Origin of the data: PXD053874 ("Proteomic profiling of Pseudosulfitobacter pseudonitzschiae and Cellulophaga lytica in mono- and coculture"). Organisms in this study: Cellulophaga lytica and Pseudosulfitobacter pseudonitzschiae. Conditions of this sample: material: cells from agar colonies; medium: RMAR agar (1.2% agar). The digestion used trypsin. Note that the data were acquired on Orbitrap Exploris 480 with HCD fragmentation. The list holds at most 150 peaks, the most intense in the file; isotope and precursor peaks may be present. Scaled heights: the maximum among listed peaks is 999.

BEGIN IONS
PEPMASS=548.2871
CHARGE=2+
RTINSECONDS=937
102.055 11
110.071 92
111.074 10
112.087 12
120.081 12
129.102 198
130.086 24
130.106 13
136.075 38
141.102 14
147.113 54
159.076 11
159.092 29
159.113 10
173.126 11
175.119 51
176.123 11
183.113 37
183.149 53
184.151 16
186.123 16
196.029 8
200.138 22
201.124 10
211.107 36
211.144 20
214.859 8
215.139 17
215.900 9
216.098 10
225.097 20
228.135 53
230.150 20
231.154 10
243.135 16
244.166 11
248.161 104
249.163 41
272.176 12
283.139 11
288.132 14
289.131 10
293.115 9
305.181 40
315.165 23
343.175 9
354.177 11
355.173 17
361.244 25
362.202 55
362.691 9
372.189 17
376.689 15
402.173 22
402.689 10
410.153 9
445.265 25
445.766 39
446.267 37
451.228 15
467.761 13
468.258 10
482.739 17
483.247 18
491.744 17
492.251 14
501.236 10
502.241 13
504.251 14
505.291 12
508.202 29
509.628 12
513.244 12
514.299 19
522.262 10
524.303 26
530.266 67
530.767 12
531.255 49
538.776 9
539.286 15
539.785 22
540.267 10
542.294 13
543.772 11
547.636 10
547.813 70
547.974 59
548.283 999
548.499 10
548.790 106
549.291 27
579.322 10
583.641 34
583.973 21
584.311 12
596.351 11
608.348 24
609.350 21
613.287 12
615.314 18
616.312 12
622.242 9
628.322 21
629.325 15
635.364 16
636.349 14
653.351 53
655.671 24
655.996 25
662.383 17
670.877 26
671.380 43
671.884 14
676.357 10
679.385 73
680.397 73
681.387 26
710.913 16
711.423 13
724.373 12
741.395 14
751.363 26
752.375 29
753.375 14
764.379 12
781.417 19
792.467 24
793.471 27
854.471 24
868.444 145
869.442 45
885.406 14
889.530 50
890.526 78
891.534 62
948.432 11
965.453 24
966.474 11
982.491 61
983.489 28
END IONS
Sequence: LNSQEYITK
ID confidence: 99%
Alternatives: -
Calculated monoisotopic mass: 1094.5608 Da
Error: -1.0 ppm
Matched intensity: 24%
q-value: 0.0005
Protein's organism: Cellulophaga lytica
Termini: one end was not made by the enzyme
Peaks accounted for:
102.055 → imm. E
129.102 → y1-H2O
130.086 → y1-NH3
130.106 → y1-H2O 13C
136.075 → imm. Y
147.113 → y1
200.138 → a2
211.107 → b2-NH3
228.135 → b2
230.150 → y2-H2O
248.161 → y2
249.163 → y2 13C
315.165 → b3
361.244 → y3
482.739 → y8-H2O(2+)
491.744 → y8(2+)
508.202 → int(SQEY)
524.303 → y4
539.286 → precursor-H2O(2+)
653.351 → y5
764.379 → y6-NH3
781.417 → y6
868.444 → y7
869.442 → y7 13C
965.453 → y8-NH3
982.491 → y8
983.489 → y8 13C